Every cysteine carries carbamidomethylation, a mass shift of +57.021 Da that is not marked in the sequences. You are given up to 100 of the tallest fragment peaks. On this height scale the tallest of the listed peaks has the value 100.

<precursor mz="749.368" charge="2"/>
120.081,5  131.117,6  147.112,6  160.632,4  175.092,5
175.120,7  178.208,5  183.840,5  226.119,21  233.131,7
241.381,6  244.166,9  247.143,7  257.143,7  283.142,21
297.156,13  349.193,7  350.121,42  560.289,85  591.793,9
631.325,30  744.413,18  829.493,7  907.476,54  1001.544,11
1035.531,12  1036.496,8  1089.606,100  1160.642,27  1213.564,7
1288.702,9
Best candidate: MAM(+15.99)LQYLAPNAMK
ID confidence: 70%
Could also be: M(+15.99)AMLQYLAPNAMK (25%)
Same sequence; the site is what is uncertain.
Interpreted peaks under the best match: y1 at 147.112, a2 at 175.092, int(APN) at 283.142, y3 at 349.193, b3 at 350.121, y5 at 560.289, y6 at 631.325, y7 at 744.413, y8 at 907.476, y9 at 1035.531

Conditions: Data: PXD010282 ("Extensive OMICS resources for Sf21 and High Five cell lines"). The study covers Spodoptera frugiperda and Trichoplusia ni. The sample: strain: High Five; material: cells; extract: tryptic peptides, high pH reversed-phase prefractionated; method: MaxQuant Andromeda peak list, HCD FTMS. Proteins were subjected to digestion with trypsin. Note that fragments of known charge are reported as if singly charged.